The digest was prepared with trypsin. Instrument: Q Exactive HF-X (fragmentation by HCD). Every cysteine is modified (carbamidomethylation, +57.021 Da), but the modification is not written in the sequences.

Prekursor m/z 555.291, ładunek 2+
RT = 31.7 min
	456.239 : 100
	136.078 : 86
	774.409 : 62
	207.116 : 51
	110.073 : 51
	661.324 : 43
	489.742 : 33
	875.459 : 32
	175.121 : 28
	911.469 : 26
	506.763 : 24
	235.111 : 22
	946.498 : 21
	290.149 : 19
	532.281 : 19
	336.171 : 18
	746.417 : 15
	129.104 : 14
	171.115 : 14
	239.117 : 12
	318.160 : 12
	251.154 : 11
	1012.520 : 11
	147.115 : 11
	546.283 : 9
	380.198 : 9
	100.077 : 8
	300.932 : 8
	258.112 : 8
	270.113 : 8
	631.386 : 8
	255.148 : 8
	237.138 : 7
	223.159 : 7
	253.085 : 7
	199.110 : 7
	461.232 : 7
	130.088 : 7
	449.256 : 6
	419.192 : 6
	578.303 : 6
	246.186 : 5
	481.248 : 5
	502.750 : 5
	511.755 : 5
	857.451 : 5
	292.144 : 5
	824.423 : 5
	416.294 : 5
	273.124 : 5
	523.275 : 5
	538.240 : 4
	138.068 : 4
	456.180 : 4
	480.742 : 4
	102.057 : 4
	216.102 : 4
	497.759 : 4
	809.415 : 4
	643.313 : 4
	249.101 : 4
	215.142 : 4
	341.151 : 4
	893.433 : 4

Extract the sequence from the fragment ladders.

Precursor m/z 555.291 at 2+ works out to 1108.567 Da neutral mass.

y ladder, starting at 19.018 for water plus a proton, read from the C-terminus:
y1 147.115: +128.097 = K
y2 246.186: +99.071 = V
y4 416.294: +170.108 = a mass that would fit A + V, or G + L/I
y6 631.386: +215.092 = a mass that would fit N + T, or Q + S
y7 746.417: +115.031 = D
y8 875.459: +129.042 = E
y9 946.498: +71.039 = A
Interval from the last y ion to the full peptide (MH+): 163.08 = Y

Sequence with mass gaps: YAED<gap 215.092><gap 170.108>VK.

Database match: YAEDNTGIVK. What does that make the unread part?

215.092: NT, 215.091 by calculation
170.108: GI, 170.106 by calculation
Peptide mass: 1108.540 Da (calculated).

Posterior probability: 0.90
Fragment annotation: {"immonium E": 102.057, "y(1)-H2O": 129.104, "y(1)-NH3": 130.088, "immonium Y": 136.078, "y(1)": 147.115, "a(2)": 207.116, "b(2)": 235.111, "y(2)": 246.186, "internal NTG": 273.124, "y(4)": 416.294, "precursor-H2O++": 546.283, "y(6)": 631.386, "y(7)": 746.417, "y(8)-H2O": 857.451, "y(8)": 875.459, "y(9)": 946.498}